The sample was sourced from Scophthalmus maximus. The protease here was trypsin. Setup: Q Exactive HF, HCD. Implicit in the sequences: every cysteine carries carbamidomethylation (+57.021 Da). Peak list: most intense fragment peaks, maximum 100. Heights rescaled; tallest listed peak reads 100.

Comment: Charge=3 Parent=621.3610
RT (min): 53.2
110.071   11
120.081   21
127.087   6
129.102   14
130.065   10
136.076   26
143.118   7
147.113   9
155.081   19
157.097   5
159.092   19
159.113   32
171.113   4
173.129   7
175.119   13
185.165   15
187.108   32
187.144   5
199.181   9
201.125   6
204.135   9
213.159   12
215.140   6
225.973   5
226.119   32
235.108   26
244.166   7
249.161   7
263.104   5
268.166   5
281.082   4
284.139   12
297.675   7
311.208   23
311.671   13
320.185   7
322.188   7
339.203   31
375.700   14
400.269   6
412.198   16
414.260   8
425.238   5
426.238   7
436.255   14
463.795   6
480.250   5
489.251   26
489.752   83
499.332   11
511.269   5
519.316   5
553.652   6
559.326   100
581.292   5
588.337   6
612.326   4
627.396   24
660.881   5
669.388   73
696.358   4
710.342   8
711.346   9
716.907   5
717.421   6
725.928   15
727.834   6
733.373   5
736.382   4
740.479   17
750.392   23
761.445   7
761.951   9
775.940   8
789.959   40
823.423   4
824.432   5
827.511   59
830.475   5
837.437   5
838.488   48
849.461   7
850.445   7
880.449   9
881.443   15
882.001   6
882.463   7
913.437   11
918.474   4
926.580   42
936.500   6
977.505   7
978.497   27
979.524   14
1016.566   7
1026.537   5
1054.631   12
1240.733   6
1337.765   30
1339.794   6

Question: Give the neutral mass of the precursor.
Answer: 1861.061 Da [(m/z − 1.00728) × 3].

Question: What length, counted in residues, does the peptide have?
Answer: 17 amino acid residues.

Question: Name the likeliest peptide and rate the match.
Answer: VSPGALPWQVSLQVRPK (prob. 0.99)

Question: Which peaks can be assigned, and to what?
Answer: 147.113 is y1, 244.166 is y2, 400.269 is y3, 499.332 is y4, 627.396 is y5, 740.479 is y6, 827.511 is y7, 414.260 is y7++, 926.580 is y8, 463.795 is y8++, 1054.631 is y9, 1240.733 is y10, 1337.765 is y11, 669.388 is y11++, 725.928 is y12++, 761.445 is y13++, 789.959 is y14++, 838.488 is y15++, 559.326 is y15+++, 882.001 is y16++, 588.337 is y16+++, 187.108 is b2, 936.500 is b9, 129.102 is y1-H2O, 519.316 is y9-NH3++, 660.881 is y11-NH3++, 717.421 is y12-NH3++, 918.474 is b9-H2O, 159.113 is a2, 226.119 is int PGA, 339.203 is int PGAL, 412.198 is int PWQ, 436.255 is int PGALP, 511.269 is int PWQV, 159.092 is W immonium, 761.951 is y13++ iso1
Probable second peptide in the scan: DFPGIETFEGK, 2+, precursor 620.29. Ions: 204.135 is y2, 263.104 is b2, 480.250 is y4, 581.292 is y5, 710.342 is y6, 823.423 is y7, 880.449 is y8